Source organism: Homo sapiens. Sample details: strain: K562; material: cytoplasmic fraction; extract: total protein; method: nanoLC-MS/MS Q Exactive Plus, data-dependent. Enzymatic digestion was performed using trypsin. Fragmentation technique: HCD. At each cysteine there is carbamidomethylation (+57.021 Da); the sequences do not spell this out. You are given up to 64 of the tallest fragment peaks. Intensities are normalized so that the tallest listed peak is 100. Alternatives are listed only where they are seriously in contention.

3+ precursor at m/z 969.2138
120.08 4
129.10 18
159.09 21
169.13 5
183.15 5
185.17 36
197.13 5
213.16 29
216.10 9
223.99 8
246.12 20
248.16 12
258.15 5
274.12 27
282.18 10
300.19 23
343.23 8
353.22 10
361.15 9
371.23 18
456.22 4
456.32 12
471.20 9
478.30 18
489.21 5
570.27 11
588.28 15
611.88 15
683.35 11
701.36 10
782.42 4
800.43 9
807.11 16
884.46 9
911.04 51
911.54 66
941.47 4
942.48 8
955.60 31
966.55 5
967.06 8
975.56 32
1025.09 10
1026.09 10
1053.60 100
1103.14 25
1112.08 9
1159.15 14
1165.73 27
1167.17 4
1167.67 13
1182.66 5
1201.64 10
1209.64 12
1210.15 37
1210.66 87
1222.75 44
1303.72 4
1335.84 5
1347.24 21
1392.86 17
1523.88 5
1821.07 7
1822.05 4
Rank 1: IVSWSQVGVEPSIMGIGPIPAIKQAVTK (99%)
Mods: none
Molecular formula: C133H221N33O37S
Error: +1.7 ppm
Neutral mass: 2904.620 Da
Order not fixed by the main ion series: I1-V2, W4-S5, P11-M14, P18-I19, P20-V26, T27-K28
Peak assignments:
| m/z | ion |
|---|---|
| 248.16 | y2 |
| 955.60 | y9 |
| 478.30 | y9^2 |
| 1165.73 | y11 |
| 1222.75 | y12 |
| 611.88 | y12^2 |
| 1335.84 | y13 |
| 1392.86 | y14 |
| 1821.07 | y18 |
| 911.04 | y18^2 |
| 975.56 | y19^2 |
| 1025.09 | y20^2 |
| 1053.60 | y21^2 |
| 1103.14 | y22^2 |
| 1167.17 | y23^2 |
| 1303.72 | y25^2 |
| 1347.24 | y26^2 |
| 213.16 | b2 |
| 300.19 | b3 |
| 701.36 | b6 |
| 800.43 | b7 |
| 129.10 | y1-18 |
| 966.55 | y19-18^2 |
| 282.18 | b3-18 |
| 683.35 | b6-18 |
| 782.42 | b7-18 |
| 185.17 | a2 |
| 216.10 | int SQ |
| 246.12 | int SW-28 |
| 274.12 | int SW |
| 361.15 | int SWS |
| 489.21 | int SWSQ |
| 159.09 | immonium W |
| 911.54 | y18^2 M+1 |
| 967.06 | y19-18^2 M+1 |